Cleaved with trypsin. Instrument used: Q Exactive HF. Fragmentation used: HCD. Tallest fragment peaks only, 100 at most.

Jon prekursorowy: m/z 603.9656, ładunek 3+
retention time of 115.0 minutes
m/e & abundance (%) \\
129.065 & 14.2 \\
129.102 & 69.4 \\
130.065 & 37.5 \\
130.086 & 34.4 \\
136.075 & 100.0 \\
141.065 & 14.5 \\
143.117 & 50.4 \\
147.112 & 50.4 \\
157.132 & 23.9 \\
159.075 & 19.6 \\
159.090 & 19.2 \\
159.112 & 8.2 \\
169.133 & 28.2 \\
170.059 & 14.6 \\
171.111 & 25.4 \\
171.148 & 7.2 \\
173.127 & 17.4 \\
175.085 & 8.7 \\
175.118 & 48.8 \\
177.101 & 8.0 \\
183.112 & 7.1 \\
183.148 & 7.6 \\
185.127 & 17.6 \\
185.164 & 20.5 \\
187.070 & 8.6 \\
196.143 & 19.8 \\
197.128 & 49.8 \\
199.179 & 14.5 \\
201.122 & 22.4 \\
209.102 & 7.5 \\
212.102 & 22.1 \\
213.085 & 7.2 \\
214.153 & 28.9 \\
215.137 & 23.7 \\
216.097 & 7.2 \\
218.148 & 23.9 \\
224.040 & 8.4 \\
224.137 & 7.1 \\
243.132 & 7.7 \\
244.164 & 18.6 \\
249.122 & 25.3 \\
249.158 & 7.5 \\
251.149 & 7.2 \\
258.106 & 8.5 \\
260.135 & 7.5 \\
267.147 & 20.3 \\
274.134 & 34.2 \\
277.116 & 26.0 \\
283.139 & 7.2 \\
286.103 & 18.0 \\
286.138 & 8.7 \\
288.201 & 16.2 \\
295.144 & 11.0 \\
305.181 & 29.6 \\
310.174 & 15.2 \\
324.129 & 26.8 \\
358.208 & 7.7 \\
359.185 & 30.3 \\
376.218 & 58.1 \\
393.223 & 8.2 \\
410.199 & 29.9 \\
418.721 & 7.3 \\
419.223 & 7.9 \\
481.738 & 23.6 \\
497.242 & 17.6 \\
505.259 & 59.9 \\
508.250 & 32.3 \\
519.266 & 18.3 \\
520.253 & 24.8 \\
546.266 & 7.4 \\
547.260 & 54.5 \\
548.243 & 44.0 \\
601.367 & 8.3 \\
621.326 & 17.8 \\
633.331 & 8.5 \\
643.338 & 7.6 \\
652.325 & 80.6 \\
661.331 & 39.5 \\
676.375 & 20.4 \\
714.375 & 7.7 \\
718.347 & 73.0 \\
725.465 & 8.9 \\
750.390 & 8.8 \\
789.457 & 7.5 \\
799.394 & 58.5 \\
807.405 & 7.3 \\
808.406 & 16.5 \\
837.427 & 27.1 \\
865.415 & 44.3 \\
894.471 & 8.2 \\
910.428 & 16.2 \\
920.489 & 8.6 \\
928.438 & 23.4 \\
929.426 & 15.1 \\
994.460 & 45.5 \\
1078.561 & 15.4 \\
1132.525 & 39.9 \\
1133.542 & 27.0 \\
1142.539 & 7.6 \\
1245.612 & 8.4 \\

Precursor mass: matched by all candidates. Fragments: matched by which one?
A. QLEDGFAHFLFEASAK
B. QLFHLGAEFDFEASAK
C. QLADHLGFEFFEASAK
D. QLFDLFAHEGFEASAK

Answer: C

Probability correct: 99%
Assignments:
147.112 y1
218.148 y2
305.181 y3
376.218 y4
505.259 y5
652.325 y6
799.394 y7
928.438 y8
1132.525 y10
1245.612 y11
283.139 b5(2+)
129.102 y1-H2O
130.086 y1-NH3
201.122 y2-NH3
358.208 y4-H2O
910.428 y8-H2O
224.137 b2-H2O
410.199 b4-H2O
547.260 b5-H2O
548.243 b5-NH3
274.134 b5-H2O(2+)
661.331 b6-NH3
718.347 b7-NH3
359.185 b7-H2O(2+)
865.415 b8-NH3
994.460 b9-NH3
497.242 b9-H2O(2+)
214.153 a2
141.065 int. AS-H2O
143.117 int. LG-CO
157.132 int. LA-CO
159.075 int. AS
171.111 int. LG
185.127 int. LA
187.070 int. AD
249.122 int. FE-CO
251.149 int. HL
267.147 int. FF-CO
277.116 int. FE
295.144 int. FF
324.129 int. ADH